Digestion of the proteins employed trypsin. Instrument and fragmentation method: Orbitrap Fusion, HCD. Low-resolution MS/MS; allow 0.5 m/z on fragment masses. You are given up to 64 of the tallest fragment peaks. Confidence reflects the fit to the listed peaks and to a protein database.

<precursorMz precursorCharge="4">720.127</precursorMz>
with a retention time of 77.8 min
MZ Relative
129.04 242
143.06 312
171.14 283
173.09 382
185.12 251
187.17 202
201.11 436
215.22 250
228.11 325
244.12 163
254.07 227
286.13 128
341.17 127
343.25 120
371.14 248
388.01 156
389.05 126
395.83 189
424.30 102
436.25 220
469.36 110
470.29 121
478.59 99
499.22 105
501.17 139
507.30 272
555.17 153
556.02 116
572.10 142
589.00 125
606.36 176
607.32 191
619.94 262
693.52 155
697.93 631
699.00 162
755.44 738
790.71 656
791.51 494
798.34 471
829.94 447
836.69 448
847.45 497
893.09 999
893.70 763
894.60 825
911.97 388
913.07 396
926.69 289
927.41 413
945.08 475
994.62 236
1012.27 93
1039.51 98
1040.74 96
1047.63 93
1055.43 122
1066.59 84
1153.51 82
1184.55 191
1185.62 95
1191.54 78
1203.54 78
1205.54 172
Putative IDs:
#1 VTAVDAK[Trimethyl]GATVELADGVEGYLRASEASR (more likely than not, 80%)
Measured neutral mass: 2876.479 Da
Peaks accounted for: {"893.09": "y26+++", "755.44": "y14++", "790.71": "y15++", "697.93": "y13++", "847.45": "y16++", "798.34": "y23+++", "836.69": "y24+++", "201.11": "b2", "911.97": "y17++", "173.09": "a2", "619.94": "y11++", "371.14": "b4", "254.07": "b3-H2O", "1184.55": "b12", "244.12": "a3 or y2-H2O", "1055.43": "b11", "343.25": "a4", "1185.62": "b12 isotope", "1012.27": "y19++", "1047.63": "y20++"}